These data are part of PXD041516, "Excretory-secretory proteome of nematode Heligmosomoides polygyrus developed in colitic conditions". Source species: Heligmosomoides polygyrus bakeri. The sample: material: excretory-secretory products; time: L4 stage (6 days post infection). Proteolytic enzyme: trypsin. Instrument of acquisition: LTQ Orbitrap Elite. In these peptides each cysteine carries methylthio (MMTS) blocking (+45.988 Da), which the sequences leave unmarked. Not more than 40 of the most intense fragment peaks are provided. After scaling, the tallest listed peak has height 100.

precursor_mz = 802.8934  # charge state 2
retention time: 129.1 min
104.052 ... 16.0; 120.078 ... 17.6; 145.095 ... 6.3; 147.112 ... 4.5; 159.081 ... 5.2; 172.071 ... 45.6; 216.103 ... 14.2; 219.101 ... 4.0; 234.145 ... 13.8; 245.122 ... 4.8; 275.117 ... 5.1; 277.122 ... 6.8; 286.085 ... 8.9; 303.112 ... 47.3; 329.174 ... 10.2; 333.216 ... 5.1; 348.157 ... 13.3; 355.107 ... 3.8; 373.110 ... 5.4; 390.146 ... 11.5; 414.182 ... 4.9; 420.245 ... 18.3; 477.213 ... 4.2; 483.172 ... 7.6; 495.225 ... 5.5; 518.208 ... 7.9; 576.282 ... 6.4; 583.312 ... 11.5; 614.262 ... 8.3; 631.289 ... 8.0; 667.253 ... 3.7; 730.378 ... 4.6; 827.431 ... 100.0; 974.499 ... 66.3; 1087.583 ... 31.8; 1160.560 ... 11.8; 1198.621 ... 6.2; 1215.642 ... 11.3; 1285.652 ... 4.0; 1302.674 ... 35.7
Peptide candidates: {"NGMSQLFPFYSVSK": "firm, 99%"}
Mods: none | Error: +1.1 ppm | Intensity explained: 81% | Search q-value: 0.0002 | Protein: Zgc:101858 (HPBE_LOCUS15558, A0A3P8BDV2) | Location: 58-71 | Residues the ladder does not order: N1-G2
Fragment assignments:
y7	827.431
y8	974.499
b3	303.112
b2	172.071
y11	1302.674
y9	1087.583
y4	420.245
immonium F	120.078
immonium M	104.052
y2	234.145
y5	583.312
b4	390.146
y10	1215.642
b3-NH3	286.085
b6-NH3	614.262
b6	631.289
b5	518.208
y10-NH3	1198.621
int(PFYS)	495.225
y3	333.216
a3	275.117
y6	730.378
y1	147.112
y11-NH3	1285.652